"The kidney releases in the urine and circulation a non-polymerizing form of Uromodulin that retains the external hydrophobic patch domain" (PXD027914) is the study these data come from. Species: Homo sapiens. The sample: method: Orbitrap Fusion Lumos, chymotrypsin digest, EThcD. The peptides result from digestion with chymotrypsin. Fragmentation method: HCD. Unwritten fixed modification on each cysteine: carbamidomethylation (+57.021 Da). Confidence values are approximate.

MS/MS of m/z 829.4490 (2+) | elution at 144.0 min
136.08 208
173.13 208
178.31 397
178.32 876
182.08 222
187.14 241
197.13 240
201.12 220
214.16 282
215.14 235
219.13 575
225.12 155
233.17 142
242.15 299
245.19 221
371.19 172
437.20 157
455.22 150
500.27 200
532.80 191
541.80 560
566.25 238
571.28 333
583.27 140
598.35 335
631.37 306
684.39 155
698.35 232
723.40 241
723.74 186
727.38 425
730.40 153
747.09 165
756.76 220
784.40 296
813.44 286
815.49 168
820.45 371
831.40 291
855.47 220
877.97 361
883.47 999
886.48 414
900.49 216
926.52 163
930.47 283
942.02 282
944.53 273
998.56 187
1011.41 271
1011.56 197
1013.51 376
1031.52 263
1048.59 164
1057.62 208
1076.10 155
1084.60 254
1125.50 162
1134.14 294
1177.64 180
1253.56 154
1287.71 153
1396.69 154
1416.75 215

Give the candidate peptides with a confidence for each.
QLETEIEALKEELL
Estimated confidence: almost certain

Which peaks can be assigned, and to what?
y2+ (245.19); y5+ (631.37); y7+ (815.49); y8+ (944.53); y9+ (1057.62); y11+ (1287.71); y12+ (1416.75); b2+ (242.15); b3+ (371.19); y8-H2O+ (926.52); b2-NH3+ (225.12); b4-NH3+ (455.22); b5-H2O+ (583.27); b12-NH3+ (1396.69); b12-H2O++ (698.35); a2+ (214.16); prec-H2O++ (820.45); int(LKEE) (500.27)
Probable co-eluting peptide: RADLDGVGVKALLETSEKITAVSL (3+), giving y2+ (219.13); b5+ (571.28); b7+ (727.38); b8+ (784.40); b9+ (883.47); b10+ (1011.56); y10+ (1048.59); y11+ (1177.64)